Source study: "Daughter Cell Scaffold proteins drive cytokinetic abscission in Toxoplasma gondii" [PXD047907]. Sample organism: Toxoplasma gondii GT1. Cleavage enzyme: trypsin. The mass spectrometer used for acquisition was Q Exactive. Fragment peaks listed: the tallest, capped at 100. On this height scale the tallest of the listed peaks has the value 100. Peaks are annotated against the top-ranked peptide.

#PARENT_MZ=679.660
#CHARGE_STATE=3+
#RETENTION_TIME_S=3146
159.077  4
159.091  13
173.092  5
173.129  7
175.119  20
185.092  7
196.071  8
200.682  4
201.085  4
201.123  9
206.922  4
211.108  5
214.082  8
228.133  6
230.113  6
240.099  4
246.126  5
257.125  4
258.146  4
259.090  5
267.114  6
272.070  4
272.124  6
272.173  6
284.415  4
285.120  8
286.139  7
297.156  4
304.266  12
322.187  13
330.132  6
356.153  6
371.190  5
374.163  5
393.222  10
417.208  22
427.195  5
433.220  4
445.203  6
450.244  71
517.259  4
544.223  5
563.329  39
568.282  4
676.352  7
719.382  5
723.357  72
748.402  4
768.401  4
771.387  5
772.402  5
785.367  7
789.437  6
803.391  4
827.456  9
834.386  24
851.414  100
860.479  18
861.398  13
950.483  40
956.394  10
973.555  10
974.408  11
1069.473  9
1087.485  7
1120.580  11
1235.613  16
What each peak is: y(1) +R 175.119, y(2) +F 322.187, y(3) +A 393.222, y(4) +G 450.244, y(5) +L 563.329, y(6) +C[Carbamidomethyl] 723.357, y(7) +Q 851.414, y(8) +V 950.483, y(10) +GL 1120.580, y(11) +D 1235.613, b(5) 374.163, b(6) +A 445.203, b(11) 974.408, b(12) +L 1087.485, y(4)-17 433.220, y(7)-17 834.386, b(3)-18 214.082, b(4)-18 285.120, b(5)-18 356.153, b(6)-18 427.195, b(11)-18 956.394, b(12)-18 1069.473, a(6) 417.208, int SA 159.077, int AE-28 173.092, int AE 201.085, int VQ 228.133, int SAA 230.113, int EE 259.090, int AAE 272.124, int DGL 286.139
Interpretation: GSSAAAEEVDGLVQC[Carbamidomethyl]LGAFR (confidence 99%)
PTMs: carbamidomethylation on C15
Matched intensity: 71%
Observed mass: 2035.958 Da
Order not fixed by the main ion series: G1-A5, E7-V9